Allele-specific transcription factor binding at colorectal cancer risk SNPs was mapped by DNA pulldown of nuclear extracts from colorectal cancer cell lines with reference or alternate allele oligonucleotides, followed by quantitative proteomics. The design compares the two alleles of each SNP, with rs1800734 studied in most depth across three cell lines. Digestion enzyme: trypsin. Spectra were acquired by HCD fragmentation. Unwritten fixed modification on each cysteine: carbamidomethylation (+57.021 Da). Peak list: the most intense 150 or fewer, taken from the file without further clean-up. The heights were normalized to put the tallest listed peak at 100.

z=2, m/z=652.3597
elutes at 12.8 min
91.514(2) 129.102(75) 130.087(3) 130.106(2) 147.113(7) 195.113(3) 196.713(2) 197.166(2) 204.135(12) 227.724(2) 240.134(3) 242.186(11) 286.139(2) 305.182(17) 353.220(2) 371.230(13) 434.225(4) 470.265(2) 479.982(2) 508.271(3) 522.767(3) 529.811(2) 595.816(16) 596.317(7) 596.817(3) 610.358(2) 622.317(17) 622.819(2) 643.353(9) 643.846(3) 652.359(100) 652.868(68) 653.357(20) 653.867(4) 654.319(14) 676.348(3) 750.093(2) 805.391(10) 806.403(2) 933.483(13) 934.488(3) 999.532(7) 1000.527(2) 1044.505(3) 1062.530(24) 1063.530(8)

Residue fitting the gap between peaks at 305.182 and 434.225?
They sit 129.043 apart, and that matches glutamate (E) (residue mass 129.043).

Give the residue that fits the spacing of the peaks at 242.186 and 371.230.
A residue mass of 129.043, that of glutamate (E), matches the observed gap of 129.044.

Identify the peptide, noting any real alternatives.
LKEKEELETGK
Confidence: 99%

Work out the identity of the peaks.
652.359 → precursor++
129.102 → y1-H2O
1062.530 → y9
305.182 → y3
595.816 → y10++
933.483 → y8
371.230 → b3
204.135 → y2
242.186 → b2
805.391 → y7
643.353 → precursor-H2O++
1063.530 → y9 13C
147.113 → y1
596.317 → y10++ 13C
999.532 → b8
434.225 → y4
522.767 → y9-H2O++
596.817 → y10++ 13C2
130.087 → y1-NH3
643.846 → precursor-NH3++
676.348 → y6
934.488 → y8 13C
1044.505 → y9-H2O
130.106 → y1-H2O 13C
353.220 → b3-H2O
610.358 → b5-H2O

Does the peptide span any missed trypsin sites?
2, namely after K2 and K4.

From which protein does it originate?
Eukaryotic translation initiation factor 5B (EIF5B, O60841), residues 253 to 263.